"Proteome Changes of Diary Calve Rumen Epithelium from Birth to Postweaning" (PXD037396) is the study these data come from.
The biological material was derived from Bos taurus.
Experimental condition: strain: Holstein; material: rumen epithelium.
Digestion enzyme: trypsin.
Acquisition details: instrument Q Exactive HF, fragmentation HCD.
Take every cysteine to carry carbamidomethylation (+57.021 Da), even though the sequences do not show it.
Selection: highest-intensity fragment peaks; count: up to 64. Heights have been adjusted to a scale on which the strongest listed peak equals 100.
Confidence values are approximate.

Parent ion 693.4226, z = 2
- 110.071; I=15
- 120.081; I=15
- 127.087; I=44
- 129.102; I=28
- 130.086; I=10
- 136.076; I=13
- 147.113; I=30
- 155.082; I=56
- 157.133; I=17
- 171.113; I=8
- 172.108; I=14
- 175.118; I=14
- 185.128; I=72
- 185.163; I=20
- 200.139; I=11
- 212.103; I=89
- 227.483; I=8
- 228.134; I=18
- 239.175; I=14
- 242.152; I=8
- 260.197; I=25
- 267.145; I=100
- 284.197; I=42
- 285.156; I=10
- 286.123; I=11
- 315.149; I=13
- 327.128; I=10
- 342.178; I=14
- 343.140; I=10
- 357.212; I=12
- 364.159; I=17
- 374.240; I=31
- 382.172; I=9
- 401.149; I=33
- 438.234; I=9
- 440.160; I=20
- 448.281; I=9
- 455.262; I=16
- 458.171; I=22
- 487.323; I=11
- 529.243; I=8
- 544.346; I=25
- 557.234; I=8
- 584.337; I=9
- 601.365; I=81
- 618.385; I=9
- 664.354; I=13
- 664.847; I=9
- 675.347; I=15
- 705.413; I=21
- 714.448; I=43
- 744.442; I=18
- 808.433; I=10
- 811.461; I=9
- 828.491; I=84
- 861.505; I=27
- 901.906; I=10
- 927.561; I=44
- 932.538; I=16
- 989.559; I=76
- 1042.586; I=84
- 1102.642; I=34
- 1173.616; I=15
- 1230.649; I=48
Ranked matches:
#1 IAVIGAGVSGLTSIK (high)
Modifications: none
Chemical formula: C62H112N16O19
Theoretical neutral mass: 1384.8290 Da
Backbone bonds with an ion: 10 of 14
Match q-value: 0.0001
Protein's organism: Bos taurus
Residues the ladder does not order: I1-A2, G7-V8, G10-L11, T12-S13
Fragment assignments:
y13(2+)	601.365
y11	989.559
b2	185.128
b3	284.197
y12	1102.642
y1	147.113
y1-18	129.102
y9	861.505
y2	260.197
y7	705.413
internal AGV	228.134
a2	157.133
y10	932.538
internal VSGL	357.212
y1-17	130.086
internal GAGV	285.156
y6	618.385
y4	448.281
internal IGA	242.152
Likely also present: GPGMDVNLGGLNLK, charge 2, m/z 692.87; its peaks: b2 155.082, b3 212.103, y3 374.240, b5 458.171, y4 487.323, y5 544.346, y7 714.448, y8 828.491, y9 927.561, y10 1042.586, y12 1230.649